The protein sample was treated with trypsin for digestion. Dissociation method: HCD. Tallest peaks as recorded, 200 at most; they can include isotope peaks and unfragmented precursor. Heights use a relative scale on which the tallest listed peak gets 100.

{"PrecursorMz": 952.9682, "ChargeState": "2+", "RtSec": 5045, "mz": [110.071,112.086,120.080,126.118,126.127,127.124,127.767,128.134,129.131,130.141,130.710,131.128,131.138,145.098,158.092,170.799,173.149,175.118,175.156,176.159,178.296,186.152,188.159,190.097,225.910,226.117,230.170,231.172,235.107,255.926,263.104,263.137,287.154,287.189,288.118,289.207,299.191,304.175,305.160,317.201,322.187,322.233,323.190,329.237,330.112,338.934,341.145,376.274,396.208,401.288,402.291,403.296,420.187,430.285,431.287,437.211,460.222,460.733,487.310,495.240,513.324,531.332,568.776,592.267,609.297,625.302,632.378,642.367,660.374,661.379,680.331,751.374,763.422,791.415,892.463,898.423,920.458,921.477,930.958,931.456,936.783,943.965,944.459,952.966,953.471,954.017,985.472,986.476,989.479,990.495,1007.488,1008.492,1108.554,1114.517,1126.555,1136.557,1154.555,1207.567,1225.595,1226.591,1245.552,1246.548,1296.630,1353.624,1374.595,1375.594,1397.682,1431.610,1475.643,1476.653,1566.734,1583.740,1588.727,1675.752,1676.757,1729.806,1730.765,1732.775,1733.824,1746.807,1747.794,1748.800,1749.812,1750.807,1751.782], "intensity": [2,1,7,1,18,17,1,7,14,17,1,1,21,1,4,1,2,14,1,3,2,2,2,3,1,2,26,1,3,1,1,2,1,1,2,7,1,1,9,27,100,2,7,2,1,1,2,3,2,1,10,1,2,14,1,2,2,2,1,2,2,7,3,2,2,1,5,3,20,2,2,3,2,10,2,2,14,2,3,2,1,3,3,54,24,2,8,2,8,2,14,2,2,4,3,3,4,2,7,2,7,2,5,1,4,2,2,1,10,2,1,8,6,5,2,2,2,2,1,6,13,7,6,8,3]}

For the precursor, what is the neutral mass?
A neutral mass of 1903.922 Da follows from (m/z − 1.00728) × 2.

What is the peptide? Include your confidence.
* (tmt)-SITEMESFAATADFR, probability 0.99

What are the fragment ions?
{"175.118": "y1", "322.187": "y2", "437.211": "y3", "609.297": "y5", "680.331": "y6", "751.374": "y7", "985.472": "y9", "1114.517": "y10", "1245.552": "y11", "1374.595": "y12", "1475.643": "y13", "1588.727": "y14", "317.201": "b1", "430.285": "b2", "531.332": "b3", "660.374": "b4", "791.415": "b5", "920.458": "b6", "1007.488": "b7", "1154.555": "b8", "1225.595": "b9", "1296.630": "b10", "1397.682": "b11", "1583.740": "b13", "158.092": "y1-NH3", "304.175": "y2-H2O", "305.160": "y2-NH3", "420.187": "y3-NH3", "592.267": "y5-NH3", "513.324": "b3-H2O", "642.367": "b4-H2O", "989.479": "b7-H2O", "289.207": "a1", "402.291": "a2", "632.378": "a4", "763.422": "a5", "892.463": "a6", "1126.555": "a8", "943.965": "precursor-H2O++", "952.966": "precursor++", "235.107": "internal-SF", "263.104": "internal-DF", "288.118": "internal-TAD", "112.086": "immonium R-NH3", "120.080": "immonium F", "230.170": "cleaved tag", "126.118": "tag reporter", "126.127": "tag reporter", "127.124": "tag reporter", "128.134": "tag reporter", "129.131": "tag reporter", "130.141": "tag reporter", "131.138": "tag reporter", "231.172": "cleaved tag isotope", "323.190": "y2 isotope", "403.296": "a2 isotope", "431.287": "b2 isotope", "661.379": "b4 isotope", "944.459": "precursor-H2O++ isotope", "953.471": "precursor++ isotope", "986.476": "y9 isotope", "1008.492": "b7 isotope", "1226.591": "b9 isotope", "1246.548": "y11 isotope", "1375.594": "y12 isotope", "1476.653": "y13 isotope"}

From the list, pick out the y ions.
y1, y2, y3, y5, y6, y7, y9, y10, y11, y12, y13 and y14.

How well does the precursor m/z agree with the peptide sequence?
Referenced to the computed m/z of 952.9667, the error is +1.6 ppm.